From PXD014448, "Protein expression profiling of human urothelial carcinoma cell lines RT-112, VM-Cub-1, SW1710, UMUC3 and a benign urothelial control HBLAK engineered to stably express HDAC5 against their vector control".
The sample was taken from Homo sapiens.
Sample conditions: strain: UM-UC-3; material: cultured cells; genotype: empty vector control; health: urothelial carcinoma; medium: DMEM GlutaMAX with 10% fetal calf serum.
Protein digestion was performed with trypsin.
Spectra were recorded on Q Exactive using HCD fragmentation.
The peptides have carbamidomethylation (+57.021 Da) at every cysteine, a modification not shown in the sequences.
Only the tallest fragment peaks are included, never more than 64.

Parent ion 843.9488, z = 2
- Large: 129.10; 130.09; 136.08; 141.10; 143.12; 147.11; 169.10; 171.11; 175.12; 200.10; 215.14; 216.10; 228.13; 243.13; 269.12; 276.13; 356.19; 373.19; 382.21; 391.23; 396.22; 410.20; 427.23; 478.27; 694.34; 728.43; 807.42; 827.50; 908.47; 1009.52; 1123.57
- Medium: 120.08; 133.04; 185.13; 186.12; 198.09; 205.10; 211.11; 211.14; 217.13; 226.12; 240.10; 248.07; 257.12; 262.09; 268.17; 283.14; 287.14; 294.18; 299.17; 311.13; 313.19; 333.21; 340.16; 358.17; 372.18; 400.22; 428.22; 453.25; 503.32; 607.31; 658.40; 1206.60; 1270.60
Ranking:
1) IEESSSQVVPQGISVK - 90%
Modifications: none; Formula: C72H123N19O27; Precursor mass error: -0.3 ppm; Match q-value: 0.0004; Organism: Homo sapiens; Order not shown by the fragments: I1-E2, S4-V8, P10-Q11, G12-I13, S14-V15
Fragment matches: {"y1": 147.11, "y3": 333.21, "y5": 503.32, "y7": 728.43, "y8": 827.50, "b2": 243.13, "b3": 372.18, "y1-18": 129.10, "y1-17": 130.09, "a2": 215.14}
Probably co-isolated: GISCM[Oxidation]NTTLSESPFK/2 at m/z 844.39, with b2 171.11, y2 294.18, y3 391.23, y4 478.27, y5 607.31, y6 694.34, y7 807.42, y8 908.47, y9 1009.52, y11 1270.60